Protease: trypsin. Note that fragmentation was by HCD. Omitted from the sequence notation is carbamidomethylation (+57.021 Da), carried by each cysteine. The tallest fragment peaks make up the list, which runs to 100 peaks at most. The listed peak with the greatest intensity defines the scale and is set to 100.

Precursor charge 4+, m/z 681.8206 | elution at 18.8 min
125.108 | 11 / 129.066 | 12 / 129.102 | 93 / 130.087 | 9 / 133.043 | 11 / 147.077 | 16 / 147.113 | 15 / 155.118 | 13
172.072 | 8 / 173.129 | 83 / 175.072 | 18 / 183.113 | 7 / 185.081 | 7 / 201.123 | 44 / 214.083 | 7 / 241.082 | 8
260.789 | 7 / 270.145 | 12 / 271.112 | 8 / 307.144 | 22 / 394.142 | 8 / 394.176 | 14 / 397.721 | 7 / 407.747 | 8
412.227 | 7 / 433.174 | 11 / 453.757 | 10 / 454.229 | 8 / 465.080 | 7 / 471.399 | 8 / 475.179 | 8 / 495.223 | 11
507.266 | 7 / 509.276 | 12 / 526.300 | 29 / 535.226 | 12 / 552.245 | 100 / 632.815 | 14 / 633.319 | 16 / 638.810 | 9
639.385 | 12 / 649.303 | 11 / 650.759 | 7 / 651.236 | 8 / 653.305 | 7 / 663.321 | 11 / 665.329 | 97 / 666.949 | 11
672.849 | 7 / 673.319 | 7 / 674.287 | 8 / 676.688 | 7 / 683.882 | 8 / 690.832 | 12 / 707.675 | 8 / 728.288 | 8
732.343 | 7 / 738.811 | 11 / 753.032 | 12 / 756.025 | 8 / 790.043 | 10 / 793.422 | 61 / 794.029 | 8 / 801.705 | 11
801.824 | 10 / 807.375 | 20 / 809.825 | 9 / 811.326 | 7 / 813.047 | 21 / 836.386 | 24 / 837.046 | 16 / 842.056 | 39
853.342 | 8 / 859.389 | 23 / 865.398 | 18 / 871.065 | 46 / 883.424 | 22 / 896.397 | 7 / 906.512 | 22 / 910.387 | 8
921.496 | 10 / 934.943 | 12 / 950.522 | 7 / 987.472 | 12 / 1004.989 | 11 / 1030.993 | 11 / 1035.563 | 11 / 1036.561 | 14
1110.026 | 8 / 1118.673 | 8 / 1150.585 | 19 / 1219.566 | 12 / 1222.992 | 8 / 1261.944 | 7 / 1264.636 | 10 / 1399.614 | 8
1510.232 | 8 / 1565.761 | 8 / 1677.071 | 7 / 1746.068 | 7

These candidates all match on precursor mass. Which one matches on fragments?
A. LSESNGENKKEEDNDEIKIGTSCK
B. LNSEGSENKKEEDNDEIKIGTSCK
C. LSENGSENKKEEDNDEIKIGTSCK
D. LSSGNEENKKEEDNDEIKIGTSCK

Option: D; peptide: LSSGNEENKKEEDNDEIKIGTSCK.

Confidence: near certain
Assignments:
129.102,y(1)-H2O
130.087,y(1)-NH3
133.043,imm C(cam)
147.077,internal-SS-CO
147.113,y(1)
172.072,internal-GN
173.129,a(2)
175.072,internal-SS
183.113,b(2)-H2O
201.123,b(2)
270.145,b(3)-H2O
307.144,y(2)
394.176,y(3)
453.757,y(8)²⁺
495.223,y(4)
509.276,y(9)-H2O²⁺
535.226,y(5)-NH3
552.245,y(5)
632.815,y(11)²⁺
633.319,y(11)²⁺ M+1
665.329,y(6)
673.319,b(12)²⁺
756.025,y(19)³⁺
793.422,y(7)
794.029,y(20)³⁺
813.047,y(21)³⁺
842.056,y(22)³⁺
871.065,y(23)³⁺
883.424,y(15)²⁺
906.512,y(8)
1035.563,y(9)
1150.585,y(10)
1264.636,y(11)